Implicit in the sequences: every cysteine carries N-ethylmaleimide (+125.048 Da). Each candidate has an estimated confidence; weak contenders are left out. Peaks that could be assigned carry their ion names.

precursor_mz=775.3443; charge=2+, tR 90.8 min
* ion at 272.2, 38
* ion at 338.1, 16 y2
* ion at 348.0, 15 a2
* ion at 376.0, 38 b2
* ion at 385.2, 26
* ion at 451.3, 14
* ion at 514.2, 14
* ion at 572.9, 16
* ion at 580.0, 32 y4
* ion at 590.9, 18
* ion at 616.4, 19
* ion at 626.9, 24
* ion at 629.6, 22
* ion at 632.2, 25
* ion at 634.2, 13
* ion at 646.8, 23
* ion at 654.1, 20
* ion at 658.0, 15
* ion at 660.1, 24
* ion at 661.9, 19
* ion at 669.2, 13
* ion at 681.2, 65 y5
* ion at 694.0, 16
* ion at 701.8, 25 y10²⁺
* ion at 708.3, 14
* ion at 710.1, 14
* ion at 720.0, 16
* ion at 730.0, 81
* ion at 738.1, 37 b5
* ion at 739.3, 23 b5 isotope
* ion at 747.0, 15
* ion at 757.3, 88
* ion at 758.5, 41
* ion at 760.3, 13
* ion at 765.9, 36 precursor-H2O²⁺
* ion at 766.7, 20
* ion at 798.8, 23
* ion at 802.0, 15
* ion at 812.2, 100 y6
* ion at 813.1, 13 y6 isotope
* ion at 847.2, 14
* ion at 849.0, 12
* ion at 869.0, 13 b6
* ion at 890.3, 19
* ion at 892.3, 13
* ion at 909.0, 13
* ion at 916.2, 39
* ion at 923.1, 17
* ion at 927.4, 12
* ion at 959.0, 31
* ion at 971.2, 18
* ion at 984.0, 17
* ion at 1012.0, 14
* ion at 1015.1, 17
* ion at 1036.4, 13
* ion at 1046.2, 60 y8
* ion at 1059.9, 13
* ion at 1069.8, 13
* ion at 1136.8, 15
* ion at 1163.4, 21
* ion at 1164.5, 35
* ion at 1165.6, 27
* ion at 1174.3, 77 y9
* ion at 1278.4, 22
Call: FCQSFMTELYR - 99%
Mods: only the fixed ones
Molecular formula: C70H100N16O20S2
Monoisotopic mass: 1548.6741 Da
Mass error: -0.0 ppm
Matched intensity: 34%
Bond coverage: 7 of 10
Neutral mass: 1548.674 Da
Stretches of unproven order: S4-F5, E8-L9, Y10-R11

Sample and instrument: Protein digestion was performed with trypsin. Spectra were recorded on Orbitrap Fusion Lumos using CID fragmentation. Fragment tolerance: 0.5 m/z.